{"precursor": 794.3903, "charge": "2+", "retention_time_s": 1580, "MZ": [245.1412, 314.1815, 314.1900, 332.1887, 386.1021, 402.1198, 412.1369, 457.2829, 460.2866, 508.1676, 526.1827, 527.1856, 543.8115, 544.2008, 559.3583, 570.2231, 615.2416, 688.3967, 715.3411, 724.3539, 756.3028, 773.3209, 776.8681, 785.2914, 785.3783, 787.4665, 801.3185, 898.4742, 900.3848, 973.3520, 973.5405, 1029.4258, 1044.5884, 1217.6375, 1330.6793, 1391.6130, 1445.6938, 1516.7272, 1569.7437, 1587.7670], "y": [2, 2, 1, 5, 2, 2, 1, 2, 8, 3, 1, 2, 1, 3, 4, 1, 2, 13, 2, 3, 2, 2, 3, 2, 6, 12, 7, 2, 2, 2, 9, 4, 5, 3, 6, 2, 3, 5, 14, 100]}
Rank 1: AADNGDAWVEVKGQK (firm, 99%)
Mods: none
Molecular formula: C68H106N20O24
Theoretical neutral mass: 1586.7689 Da
Explained intensity: 79%
Organism: Escherichia coli
Order taken from the database: N4-D6, G13-K15
Annotation: 332.1887 -> y3, 460.2866 -> y4, 559.3583 -> y5, 688.3967 -> y6, 787.4665 -> y7, 973.5405 -> y8, 1044.5884 -> y9, 1330.6793 -> y12, 1445.6938 -> y13, 1516.7272 -> y14, 544.2008 -> b6, 615.2416 -> b7, 801.3185 -> b8, 900.3848 -> b9, 1029.4258 -> b10, 314.1815 -> y3-H2O, 526.1827 -> b6-H2O, 773.3209 -> a8, 785.3783 -> parent-H2O^2+, 1587.7670 -> parent

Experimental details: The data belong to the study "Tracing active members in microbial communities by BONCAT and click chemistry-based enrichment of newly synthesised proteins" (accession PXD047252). Organisms in this study: Saccharomyces cerevisiae and Escherichia coli str. K-12 substr. W3110. The study develops a workflow to enrich newly synthesised proteins labelled by BONCAT (azidohomoalanine) using click chemistry and streptavidin affinity capture for metaproteomics. It was tested on a mixture of AHA-labelled E. coli shifted from glucose to lactose and unlabelled yeast. It was then applied to a laboratory biogas reactor community shifted from glucose to ethanol. Recorded for this sample: extract: newly synthesised protein eluate (amino acid-blocked streptavidin beads). Digested with trypsin. What were the spectra measured on? Bruker Daltonics timsTOF series.